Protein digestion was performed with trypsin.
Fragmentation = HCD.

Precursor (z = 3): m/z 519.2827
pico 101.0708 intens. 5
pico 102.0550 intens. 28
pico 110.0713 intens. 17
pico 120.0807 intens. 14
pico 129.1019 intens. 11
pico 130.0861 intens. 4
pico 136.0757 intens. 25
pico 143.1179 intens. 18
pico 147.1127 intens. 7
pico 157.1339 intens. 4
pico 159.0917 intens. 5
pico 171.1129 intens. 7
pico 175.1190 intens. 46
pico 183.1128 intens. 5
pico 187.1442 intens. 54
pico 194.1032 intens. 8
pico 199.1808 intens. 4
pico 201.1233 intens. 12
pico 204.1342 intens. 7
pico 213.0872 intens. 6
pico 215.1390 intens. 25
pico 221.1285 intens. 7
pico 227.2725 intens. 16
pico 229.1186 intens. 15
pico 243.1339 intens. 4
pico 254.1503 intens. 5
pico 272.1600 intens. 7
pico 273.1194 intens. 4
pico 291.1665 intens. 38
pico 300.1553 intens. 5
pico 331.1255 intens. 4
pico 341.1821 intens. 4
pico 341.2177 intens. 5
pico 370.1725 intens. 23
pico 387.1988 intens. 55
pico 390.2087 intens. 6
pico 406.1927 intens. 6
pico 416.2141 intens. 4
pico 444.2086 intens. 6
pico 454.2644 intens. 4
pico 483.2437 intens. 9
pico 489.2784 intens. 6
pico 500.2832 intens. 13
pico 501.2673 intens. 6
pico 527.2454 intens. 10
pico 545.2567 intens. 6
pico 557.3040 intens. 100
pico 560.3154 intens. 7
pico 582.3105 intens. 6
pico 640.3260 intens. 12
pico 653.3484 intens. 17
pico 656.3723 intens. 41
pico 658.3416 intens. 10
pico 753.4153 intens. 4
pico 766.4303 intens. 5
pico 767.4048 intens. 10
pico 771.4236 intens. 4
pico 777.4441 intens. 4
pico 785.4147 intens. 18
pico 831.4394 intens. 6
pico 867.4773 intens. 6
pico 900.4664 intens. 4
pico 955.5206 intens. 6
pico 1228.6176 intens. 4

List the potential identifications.
TLIDASGLEVGLPDR 0.99

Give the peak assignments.
- imm. E, 102.0550
- internal GL-CO, 143.1179
- internal GL, 171.1129
- y1, 175.1190
- a2, 187.1442
- y3²⁺, 194.1032
- internal ID-CO, 201.1233
- internal PD, 213.0872
- b2, 215.1390
- internal ID, 229.1186
- internal LE, 243.1339
- y2-NH3, 273.1194
- internal IDA, 300.1553
- internal DASG, 331.1255
- y3-NH3, 370.1725
- y3, 387.1988
- y4, 500.2832
- y5, 557.3040
- b7-H2O, 640.3260
- y6, 656.3723
- b7, 658.3416
- b8-H2O, 753.4153
- y7-H2O, 767.4048
- b8, 771.4236
- y7, 785.4147
- b9, 900.4664
- y9, 955.5206
- y12, 1228.6176

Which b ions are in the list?
b2, b7, b8 and b9.